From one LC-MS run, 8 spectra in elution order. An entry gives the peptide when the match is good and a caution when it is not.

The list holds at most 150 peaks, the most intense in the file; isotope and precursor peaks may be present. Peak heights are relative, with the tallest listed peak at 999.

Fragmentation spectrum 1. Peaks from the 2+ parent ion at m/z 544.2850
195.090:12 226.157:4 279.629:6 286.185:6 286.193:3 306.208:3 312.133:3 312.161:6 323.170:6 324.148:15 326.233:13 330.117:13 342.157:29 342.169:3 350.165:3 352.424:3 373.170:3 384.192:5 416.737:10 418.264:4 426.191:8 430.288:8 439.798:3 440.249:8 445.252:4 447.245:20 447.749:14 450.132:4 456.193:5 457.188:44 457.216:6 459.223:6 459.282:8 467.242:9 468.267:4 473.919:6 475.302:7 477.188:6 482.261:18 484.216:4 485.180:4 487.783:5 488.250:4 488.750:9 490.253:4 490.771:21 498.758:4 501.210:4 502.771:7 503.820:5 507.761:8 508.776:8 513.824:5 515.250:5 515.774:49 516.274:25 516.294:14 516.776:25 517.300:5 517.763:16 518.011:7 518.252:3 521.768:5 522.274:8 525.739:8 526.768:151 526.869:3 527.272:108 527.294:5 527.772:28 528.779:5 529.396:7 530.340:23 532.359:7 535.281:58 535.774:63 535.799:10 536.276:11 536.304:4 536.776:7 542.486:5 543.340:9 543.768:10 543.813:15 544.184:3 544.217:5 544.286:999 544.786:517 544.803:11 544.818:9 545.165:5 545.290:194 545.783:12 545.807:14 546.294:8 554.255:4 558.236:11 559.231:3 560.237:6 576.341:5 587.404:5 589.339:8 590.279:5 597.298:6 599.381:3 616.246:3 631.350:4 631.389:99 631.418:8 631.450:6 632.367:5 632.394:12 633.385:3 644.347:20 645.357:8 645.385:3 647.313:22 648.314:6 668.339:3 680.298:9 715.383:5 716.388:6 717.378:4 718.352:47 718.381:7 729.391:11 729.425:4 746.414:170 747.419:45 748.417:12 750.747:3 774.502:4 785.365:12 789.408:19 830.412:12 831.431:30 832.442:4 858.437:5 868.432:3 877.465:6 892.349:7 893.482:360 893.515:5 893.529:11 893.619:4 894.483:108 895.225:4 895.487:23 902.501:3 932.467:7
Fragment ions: y4 530.340 | y5 631.389 | y6 746.414 | y7 893.482 | y7 2+ 447.245 | y8 2+ 515.774 | b2 195.090 | b3 342.157 | b4 457.188 | b5 558.236 | b7 785.365 | y2-NH3 286.185 | y6-NH3 729.391 | b3-H2O 324.148 | parent-H2O 2+ 535.281 | parent-NH3 2+ 535.774 | parent 2+ 544.286 | int. HFDT 501.210 | y7 2+ 13C 447.749 | y8 2+ 13C 516.274 | y8 2+ 13C2 516.776 | parent-NH3 2+ 13C 536.276 | parent-NH3 2+ 13C2 536.776 | parent 2+ 13C 544.786 | y6 13C 747.419 | y6 13C2 748.417
Shortlist:
- GHFDTLNKR (confidence 99%)
Molecular formula: C47H74N16O14
Mass error: -1.5 ppm
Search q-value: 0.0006
Measured neutral mass: 1086.555 Da
Termini: one end was not made by the enzyme

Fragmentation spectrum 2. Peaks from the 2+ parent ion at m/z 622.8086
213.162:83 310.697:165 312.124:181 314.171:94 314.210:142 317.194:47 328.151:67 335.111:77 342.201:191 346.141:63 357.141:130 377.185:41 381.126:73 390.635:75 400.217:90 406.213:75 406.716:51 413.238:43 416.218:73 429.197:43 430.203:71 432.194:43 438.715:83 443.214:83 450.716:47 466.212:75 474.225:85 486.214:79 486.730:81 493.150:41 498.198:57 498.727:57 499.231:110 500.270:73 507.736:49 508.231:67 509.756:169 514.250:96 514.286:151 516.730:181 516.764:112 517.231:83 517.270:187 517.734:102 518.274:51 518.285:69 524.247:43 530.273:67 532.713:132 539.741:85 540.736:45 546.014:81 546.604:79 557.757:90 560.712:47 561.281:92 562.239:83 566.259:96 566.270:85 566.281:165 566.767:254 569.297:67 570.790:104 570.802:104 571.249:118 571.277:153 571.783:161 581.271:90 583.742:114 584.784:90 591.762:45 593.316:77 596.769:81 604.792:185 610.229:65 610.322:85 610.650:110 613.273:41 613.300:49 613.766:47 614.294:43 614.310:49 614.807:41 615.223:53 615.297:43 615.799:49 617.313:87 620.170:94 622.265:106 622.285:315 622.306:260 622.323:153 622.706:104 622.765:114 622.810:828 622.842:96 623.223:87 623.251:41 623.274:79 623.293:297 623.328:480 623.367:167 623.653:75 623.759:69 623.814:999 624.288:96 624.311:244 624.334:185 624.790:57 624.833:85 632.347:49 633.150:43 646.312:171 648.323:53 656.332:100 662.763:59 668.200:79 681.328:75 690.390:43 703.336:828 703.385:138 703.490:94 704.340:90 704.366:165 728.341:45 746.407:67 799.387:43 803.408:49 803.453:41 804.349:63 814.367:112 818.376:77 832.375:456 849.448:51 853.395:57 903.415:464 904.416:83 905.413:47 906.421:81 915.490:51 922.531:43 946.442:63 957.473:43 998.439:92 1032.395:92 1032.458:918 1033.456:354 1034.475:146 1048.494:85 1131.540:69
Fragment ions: y3 317.194 | y5 517.270 | y6 646.312 | y7 703.336 | y8 832.375 | y9 903.415 | y10 1032.458 | y10 2+ 516.730 | y11 1131.540 | y11 2+ 566.270 | b2 213.162 | b3 342.201 | b4 413.238 | b7 728.341 | b8 799.387 | y8-H2O 814.367 | y9-H2O 2+ 443.214 | y10-H2O 2+ 507.736 | y11-NH3 2+ 557.757 | a3 314.210 | parent-NH3 2+ 614.294 | parent 2+ 622.810 | int. VQ(+0.98)AE 429.197 | y10 2+ 13C 517.231 | y10 2+ 13C2 517.734 | y5 13C 518.274 | y7 13C 704.340 | y9 13C 904.416 | y9 13C2 905.413 | y10 13C 1033.456
Shortlist:
- IVQ(+0.98)AEGEAEAAR (confidence 99%)
Molecular formula: C51H85N15O21
Mass error: -1.4 ppm
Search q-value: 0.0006
Measured neutral mass: 1243.603 Da

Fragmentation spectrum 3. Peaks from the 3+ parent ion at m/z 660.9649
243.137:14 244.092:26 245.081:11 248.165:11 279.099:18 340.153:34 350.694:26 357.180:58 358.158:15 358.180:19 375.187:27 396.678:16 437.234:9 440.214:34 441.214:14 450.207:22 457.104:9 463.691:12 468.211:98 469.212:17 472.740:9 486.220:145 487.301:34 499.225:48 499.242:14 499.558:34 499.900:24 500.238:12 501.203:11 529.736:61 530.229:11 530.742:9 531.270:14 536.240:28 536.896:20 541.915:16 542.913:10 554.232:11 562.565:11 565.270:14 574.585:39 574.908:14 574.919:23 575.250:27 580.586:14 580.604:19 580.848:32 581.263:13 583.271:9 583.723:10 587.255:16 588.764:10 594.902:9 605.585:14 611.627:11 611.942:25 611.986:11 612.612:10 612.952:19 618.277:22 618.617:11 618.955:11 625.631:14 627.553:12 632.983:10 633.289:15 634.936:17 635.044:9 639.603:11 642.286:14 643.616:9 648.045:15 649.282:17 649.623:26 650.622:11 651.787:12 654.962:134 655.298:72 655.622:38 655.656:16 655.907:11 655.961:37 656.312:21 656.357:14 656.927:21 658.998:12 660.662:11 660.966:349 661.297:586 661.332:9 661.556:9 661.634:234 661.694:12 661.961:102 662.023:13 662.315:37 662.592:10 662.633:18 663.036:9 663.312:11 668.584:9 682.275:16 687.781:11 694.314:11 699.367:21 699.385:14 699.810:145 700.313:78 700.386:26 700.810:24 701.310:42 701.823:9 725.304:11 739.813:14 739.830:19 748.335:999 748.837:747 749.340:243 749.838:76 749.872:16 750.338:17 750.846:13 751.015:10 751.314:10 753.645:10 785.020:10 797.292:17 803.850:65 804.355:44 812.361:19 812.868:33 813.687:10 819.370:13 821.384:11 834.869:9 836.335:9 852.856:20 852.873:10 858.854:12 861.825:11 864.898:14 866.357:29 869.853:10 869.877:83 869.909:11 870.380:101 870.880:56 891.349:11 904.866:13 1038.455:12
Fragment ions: y4 487.301 | y6 699.385 | y9 2+ 529.736 | y10 2+ 587.255 | y12 2+ 699.810 | y13 2+ 748.335 | y14 2+ 812.361 | y14 3+ 541.915 | y15 2+ 869.877 | b2 243.137 | b3 358.158 | b4 486.220 | b5 583.271 | b9 1038.455 | y11-H2O 2+ 642.286 | y13-NH3 2+ 739.830 | y14-NH3 2+ 803.850 | b3-H2O 340.153 | b4-H2O 468.211 | b5-H2O 565.270 | parent-H2O 3+ 654.962 | parent 3+ 660.966 | int. DQ 244.092 | b4-H2O 13C 469.212 | parent-H2O 3+ 13C 655.298 | parent 3+ 13C 661.297 | parent 3+ 13C2 661.634 | y12 2+ 13C 700.313 | y12 2+ 13C2 700.810 | y13 2+ 13C 748.837 | y13 2+ 13C2 749.340 | y13 2+ 13C3 749.838 | y14-NH3 2+ 13C 804.355 | y14 2+ 13C 812.868 | y15 2+ 13C 870.380 | y15 2+ 13C2 870.880
Shortlist:
- ELDQPPQDDEDPDSPKR (confidence 99%)
Molecular formula: C81H125N23O35
Mass error: +1.0 ppm
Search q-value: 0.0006
Measured neutral mass: 1979.873 Da
Termini: one end was not made by the enzyme

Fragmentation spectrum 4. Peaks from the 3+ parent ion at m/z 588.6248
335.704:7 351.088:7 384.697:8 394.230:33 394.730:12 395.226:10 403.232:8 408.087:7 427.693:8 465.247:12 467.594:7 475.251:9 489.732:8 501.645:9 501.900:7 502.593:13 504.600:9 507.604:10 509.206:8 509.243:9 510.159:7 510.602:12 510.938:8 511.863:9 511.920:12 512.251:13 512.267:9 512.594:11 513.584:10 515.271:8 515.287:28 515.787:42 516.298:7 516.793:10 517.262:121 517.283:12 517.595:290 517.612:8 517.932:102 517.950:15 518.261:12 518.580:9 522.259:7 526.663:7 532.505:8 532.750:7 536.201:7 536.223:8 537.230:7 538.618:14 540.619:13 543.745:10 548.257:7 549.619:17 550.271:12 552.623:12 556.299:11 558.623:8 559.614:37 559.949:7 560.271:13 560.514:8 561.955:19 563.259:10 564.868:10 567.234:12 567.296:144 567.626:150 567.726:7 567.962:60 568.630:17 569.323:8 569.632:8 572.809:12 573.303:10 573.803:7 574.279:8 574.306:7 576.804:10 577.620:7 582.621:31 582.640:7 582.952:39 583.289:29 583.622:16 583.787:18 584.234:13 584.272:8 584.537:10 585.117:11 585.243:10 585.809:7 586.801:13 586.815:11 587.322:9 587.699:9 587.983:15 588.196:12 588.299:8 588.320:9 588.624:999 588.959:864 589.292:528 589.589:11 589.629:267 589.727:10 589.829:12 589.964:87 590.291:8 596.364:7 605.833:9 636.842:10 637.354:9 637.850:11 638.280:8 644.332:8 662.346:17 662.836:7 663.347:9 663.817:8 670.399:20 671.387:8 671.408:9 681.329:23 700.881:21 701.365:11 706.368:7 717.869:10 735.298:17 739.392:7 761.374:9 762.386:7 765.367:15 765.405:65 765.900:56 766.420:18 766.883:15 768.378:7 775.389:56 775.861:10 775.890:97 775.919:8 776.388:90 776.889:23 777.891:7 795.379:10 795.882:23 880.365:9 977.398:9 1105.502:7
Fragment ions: y3 403.232 | y6 2+ 394.230 | y8 2+ 515.287 | y9 2+ 572.809 | y10 2+ 636.842 | y11 2+ 700.881 | y12 2+ 765.405 | y12 3+ 510.602 | y13 3+ 559.614 | b6 735.298 | b11 2+ 681.329 | b13 2+ 795.379 | parent-CH4SO 3+ 567.296 | parent-H2O 3+ 582.621 | parent-NH3 3+ 582.952 | parent 3+ 588.624 | y6 2+ 13C 394.730 | y12 3+ 13C 510.938 | y13 3+ 13C 559.949 | parent-CH4SO 3+ 13C 567.626 | parent-CH4SO 3+ 13C2 567.962 | parent-NH3 3+ 13C 583.289 | parent-NH3 3+ 13C2 583.622 | parent 3+ 13C 588.959 | parent 3+ 13C2 589.292 | parent 3+ 13C3 589.629 | y12 2+ 13C 765.900
Shortlist:
- SM(+15.99)EQKDIELRDVQ(+0.98)R (confidence 80%)
Measured neutral mass: 1762.853 Da

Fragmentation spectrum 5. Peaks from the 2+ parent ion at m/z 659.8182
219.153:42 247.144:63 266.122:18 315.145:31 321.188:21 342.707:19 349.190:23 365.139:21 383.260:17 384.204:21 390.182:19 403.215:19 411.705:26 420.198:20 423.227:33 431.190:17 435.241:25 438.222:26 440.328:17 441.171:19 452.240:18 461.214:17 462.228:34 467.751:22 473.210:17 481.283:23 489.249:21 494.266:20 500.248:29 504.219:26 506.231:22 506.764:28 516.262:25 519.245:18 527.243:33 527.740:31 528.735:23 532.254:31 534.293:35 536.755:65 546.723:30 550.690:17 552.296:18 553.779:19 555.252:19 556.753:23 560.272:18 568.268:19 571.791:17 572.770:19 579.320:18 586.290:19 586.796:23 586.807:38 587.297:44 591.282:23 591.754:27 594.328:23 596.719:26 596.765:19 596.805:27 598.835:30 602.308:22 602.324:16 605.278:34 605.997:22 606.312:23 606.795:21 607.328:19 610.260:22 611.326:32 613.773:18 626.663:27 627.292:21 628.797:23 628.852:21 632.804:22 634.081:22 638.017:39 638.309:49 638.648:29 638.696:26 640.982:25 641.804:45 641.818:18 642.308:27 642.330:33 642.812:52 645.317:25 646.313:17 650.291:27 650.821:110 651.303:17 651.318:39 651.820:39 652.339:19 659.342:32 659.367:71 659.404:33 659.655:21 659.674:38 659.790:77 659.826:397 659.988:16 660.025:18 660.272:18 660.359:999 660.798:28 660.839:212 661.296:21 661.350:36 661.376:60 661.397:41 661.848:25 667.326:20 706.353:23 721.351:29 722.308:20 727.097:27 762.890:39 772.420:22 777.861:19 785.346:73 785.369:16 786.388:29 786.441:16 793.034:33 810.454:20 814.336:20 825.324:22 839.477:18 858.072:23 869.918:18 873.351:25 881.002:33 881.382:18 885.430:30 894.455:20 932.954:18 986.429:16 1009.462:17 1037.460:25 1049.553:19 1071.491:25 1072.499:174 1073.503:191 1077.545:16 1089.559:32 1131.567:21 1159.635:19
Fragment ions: y3 423.227 | y5 638.309 | y6 785.346 | y9 1072.499 | y9 2+ 536.755 | y10 2+ 586.290 | b2 247.144 | b5 534.293 | y6-CH4SO 721.351 | a2 219.153 | parent-H2O 2+ 650.821 | parent-NH3 2+ 651.303 | parent 2+ 659.826 | y10 2+ 13C 586.796 | parent-H2O 2+ 13C 651.318 | parent-H2O 2+ 13C2 651.820 | y9 13C 1073.503
Shortlist:
- FVSTVM(+15.99)SQFQ(+0.98)K (confidence 85%)
- FVSTVM(+15.99)SQ(+0.98)FQK (confidence 5%)
Same sequence; the site is what is uncertain.
Molecular formula: C59H91N13O19S
Mass error: -4.3 ppm
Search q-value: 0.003
Measured neutral mass: 1317.622 Da

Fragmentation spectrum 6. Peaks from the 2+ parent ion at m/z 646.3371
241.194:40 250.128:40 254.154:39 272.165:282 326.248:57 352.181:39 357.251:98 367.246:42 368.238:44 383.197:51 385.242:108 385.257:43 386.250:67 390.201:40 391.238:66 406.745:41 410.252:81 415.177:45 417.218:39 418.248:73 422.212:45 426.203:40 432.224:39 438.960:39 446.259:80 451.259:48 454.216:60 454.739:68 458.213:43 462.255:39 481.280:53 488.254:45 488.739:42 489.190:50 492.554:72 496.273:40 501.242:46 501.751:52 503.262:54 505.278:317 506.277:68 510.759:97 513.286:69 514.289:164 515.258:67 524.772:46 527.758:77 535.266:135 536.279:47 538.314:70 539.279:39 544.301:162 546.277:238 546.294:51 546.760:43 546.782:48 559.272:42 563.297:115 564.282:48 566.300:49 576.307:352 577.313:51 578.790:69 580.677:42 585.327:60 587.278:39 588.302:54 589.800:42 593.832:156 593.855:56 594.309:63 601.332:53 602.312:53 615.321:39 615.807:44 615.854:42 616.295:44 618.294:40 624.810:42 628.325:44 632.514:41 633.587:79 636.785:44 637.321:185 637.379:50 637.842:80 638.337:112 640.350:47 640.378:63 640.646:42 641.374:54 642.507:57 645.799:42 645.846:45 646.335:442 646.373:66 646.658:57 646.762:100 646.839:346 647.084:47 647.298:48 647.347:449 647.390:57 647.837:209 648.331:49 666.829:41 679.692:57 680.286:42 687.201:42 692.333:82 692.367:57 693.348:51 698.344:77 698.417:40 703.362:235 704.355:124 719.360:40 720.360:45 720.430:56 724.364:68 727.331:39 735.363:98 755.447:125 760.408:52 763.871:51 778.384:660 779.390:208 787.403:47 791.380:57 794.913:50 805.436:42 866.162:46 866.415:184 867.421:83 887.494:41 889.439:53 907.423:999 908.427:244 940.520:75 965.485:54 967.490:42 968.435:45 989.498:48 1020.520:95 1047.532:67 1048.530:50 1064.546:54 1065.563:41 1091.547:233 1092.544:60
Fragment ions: y4 418.248 | y5 505.278 | y6 576.307 | y7 778.384 | y8 907.423 | y8 2+ 454.216 | y9 1020.520 | y9 2+ 510.759 | y10 1091.547 | y10 2+ 546.277 | b3 272.165 | b4 385.242 | b5 514.289 | b7 787.403 | y5-NH3 488.254 | y6-NH3 559.272 | y9-H2O 2+ 501.751 | y11-NH3 2+ 594.309 | b3-H2O 254.154 | b5-H2O 496.273 | b6-H2O 698.344 | a4 357.251 | parent-H2O 2+ 637.321 | parent 2+ 646.335 | y5 13C 506.277 | y10 2+ 13C 546.782 | y6 13C 577.313 | y7 13C 779.390 | y8 13C 908.427 | y10 13C 1092.544
Shortlist:
- SLALEW(+15.99)ASSGVR (confidence 90%)
Molecular formula: C56H90N16O19
Mass error: +2.2 ppm
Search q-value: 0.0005
Measured neutral mass: 1290.660 Da

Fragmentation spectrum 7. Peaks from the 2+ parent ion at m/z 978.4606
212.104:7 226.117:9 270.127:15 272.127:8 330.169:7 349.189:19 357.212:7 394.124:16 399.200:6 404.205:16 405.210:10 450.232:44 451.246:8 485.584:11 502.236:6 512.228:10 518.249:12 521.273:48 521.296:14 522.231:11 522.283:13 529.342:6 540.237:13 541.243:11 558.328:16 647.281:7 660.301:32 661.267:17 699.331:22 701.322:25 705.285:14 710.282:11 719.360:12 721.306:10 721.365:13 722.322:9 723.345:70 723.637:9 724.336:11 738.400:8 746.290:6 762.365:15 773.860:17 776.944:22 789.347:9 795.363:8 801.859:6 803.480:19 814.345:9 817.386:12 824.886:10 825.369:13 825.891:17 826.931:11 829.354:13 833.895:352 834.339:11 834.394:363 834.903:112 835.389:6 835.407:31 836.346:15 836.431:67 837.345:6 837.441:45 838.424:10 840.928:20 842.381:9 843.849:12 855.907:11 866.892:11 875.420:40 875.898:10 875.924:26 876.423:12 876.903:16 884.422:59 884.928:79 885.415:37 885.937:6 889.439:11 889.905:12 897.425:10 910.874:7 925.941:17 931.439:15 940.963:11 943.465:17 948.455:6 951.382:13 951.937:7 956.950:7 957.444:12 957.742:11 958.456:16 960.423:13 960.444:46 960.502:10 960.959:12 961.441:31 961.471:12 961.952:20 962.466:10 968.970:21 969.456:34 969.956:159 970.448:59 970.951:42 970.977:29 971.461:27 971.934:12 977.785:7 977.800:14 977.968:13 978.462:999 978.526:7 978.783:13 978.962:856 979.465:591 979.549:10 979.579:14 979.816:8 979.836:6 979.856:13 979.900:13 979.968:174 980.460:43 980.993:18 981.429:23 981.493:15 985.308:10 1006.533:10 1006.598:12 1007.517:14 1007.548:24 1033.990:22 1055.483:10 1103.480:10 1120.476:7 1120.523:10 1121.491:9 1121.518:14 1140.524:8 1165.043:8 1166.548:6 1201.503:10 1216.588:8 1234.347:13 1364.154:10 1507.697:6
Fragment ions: -
Shortlist: unidentified
Measured neutral mass: 1954.907 Da

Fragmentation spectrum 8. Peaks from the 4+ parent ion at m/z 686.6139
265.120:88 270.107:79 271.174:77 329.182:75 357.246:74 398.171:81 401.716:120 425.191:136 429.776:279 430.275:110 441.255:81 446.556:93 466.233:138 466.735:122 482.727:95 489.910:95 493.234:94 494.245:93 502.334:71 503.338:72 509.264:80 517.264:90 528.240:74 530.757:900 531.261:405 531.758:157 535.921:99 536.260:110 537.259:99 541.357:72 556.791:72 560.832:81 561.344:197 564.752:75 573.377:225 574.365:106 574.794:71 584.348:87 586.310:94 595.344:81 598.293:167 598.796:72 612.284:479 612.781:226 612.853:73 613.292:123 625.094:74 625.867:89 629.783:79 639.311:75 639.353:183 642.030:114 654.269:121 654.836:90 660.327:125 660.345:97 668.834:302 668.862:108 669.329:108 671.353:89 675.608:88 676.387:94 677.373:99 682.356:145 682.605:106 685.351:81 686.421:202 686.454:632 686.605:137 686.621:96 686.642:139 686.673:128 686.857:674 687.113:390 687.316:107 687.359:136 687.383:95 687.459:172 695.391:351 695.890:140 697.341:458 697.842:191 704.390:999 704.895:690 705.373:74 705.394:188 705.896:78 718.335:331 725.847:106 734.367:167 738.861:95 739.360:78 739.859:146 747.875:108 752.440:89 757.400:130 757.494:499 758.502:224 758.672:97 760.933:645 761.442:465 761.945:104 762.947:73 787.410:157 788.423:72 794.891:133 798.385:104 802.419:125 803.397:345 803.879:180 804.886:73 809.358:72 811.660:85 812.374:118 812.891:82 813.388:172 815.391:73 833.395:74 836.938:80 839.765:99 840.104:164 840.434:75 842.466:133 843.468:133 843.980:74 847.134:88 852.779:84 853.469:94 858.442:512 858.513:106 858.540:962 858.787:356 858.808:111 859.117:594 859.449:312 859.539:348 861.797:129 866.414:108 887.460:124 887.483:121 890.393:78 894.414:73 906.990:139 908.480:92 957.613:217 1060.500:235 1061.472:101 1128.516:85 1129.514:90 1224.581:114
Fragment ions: y4 502.334 | y5 573.377 | y7 757.494 | y8 858.540 | y8 2+ 429.776 | y9 957.613 | y10 2+ 560.832 | y13 2+ 704.390 | y14 2+ 760.933 | y15 2+ 842.466 | y16 2+ 906.990 | y23 3+ 858.442 | b4 441.255 | b6 639.353 | b7 802.419 | b7 2+ 401.716 | b8 2+ 466.233 | b9 1060.500 | b9 2+ 530.757 | b10 2+ 612.284 | b11 2+ 668.834 | b12 2+ 697.341 | b13 2+ 747.875 | b14 2+ 812.374 | y13-H2O 2+ 695.391 | b11-NH3 2+ 660.327 | b13-H2O 2+ 738.861 | b14-NH3 2+ 803.879 | parent-NH3 4+ 682.356 | y8 2+ 13C 430.275 | b8 2+ 13C 466.735 | b9 2+ 13C 531.261 | b9 2+ 13C2 531.758 | b10 2+ 13C 612.781 | parent-NH3 4+ 13C 682.605 | y13-H2O 2+ 13C 695.890 | b12 2+ 13C 697.842 | y13 2+ 13C 704.895 | y13 2+ 13C2 705.394 | y13 2+ 13C3 705.896 | b13-H2O 2+ 13C 739.360 | y7 13C 758.502
Shortlist:
- (+57.02)-LGGRPTYEEYLGTEYVTAIANLKK (confidence 40%)
Measured neutral mass: 2742.426 Da

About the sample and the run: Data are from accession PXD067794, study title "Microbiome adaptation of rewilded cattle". In terms of species, the sample is from Bos taurus. The study examines the gut microbiome of a herd of rewilded cattle foraging on forest plants, grasses and seaweeds, using metagenomics, metaproteomics and plant DNA sequencing. Faecal samples from one collection period were analysed by metaproteomics to see which forages are digested and how microbial functions look. Digest: trypsin. Mass spectrometer: timsTOF Pro.